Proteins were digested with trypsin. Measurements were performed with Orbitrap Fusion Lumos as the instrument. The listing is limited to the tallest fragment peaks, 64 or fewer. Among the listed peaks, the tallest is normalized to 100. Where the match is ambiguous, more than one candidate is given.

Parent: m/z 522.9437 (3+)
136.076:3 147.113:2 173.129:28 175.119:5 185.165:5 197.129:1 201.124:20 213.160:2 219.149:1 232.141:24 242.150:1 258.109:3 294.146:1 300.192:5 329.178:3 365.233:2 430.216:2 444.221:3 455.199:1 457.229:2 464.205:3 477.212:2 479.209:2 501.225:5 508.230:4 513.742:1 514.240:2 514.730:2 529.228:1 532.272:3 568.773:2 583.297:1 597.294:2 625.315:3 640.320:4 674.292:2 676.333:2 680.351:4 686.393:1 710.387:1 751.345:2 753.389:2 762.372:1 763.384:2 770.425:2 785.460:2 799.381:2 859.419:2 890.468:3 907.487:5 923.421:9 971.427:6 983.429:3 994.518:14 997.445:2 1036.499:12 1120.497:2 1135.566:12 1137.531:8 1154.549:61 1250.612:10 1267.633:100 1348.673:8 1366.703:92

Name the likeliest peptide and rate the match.
SLVLC(cam)SHLGRPDGR (almost certain, 99%)

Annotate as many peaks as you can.
y11 at 1267.633, y12 at 1366.703, y10 at 1154.549, a2 at 173.129, y2 at 232.141, b2 at 201.124, y9 at 994.518, y11-NH3 at 1250.612, y10-NH3 at 1137.531, int LV-CO at 185.165, b3 at 300.192, y1 at 175.119, y8 at 907.487, y6-NH3 at 640.320, y4 at 444.221, y11-H2O^2+ at 625.315, y8-NH3 at 890.468, y6^2+ at 329.178, int LV at 213.160, y7 at 770.425, y10-H2O^2+ at 568.773, y5-NH3 at 583.297